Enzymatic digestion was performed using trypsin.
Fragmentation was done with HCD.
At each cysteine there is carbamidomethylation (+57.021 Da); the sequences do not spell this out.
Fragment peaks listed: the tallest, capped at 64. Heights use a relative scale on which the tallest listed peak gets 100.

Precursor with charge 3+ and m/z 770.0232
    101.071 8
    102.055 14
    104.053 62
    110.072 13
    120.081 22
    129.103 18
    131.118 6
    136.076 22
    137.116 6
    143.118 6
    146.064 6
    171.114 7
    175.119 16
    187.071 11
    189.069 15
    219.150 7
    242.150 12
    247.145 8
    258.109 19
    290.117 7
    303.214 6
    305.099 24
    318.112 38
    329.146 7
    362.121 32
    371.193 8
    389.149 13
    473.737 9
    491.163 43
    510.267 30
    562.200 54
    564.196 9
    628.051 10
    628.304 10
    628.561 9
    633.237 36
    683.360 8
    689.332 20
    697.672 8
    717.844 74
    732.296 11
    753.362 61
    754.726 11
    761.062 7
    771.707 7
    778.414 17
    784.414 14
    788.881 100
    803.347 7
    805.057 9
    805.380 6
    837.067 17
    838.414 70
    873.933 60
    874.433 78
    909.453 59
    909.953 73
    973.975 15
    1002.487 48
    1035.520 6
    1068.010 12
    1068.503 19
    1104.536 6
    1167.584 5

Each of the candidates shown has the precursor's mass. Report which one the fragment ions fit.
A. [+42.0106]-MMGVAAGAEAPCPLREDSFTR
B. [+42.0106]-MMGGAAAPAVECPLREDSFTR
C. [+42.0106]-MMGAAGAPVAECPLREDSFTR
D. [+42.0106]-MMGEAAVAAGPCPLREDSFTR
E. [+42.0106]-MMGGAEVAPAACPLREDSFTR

D
Counting the matched b and y ions gives 8 for A, 9 for B, 8 for C, 18 for D and 8 for E.

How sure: 0.99
Ions assigned: 175.119 y1 +R | 510.267 y4 +SFT | 689.332 y11++ | 717.844 y12++ +G | 753.362 y13++ +A | 788.881 y14++ +A | 838.414 y15++ +V | 873.933 y16++ +A | 909.453 y17++ +A | 973.975 y18++ +E | 1002.487 y19++ +G | 1068.010 y20++ +M | 305.099 b2 +[+42.0106]-MM | 362.121 b3 +G | 491.163 b4 +E | 562.200 b5 +A | 633.237 b6 +A | 803.347 b8 +VA | 146.064 a1 | 143.118 internal AV-CO | 171.114 internal AV | 187.071 internal GE | 189.069 internal MG | 242.150 internal AAV | 258.109 internal GEA | 318.112 internal MGE | 329.146 internal GEAA | 371.193 internal EAAV | 389.149 internal MGEA | 102.055 imm E | 104.053 imm M | 120.081 imm F | 874.433 y16++ M+1 | 909.953 y17++ M+1 | 1068.503 y20++ M+1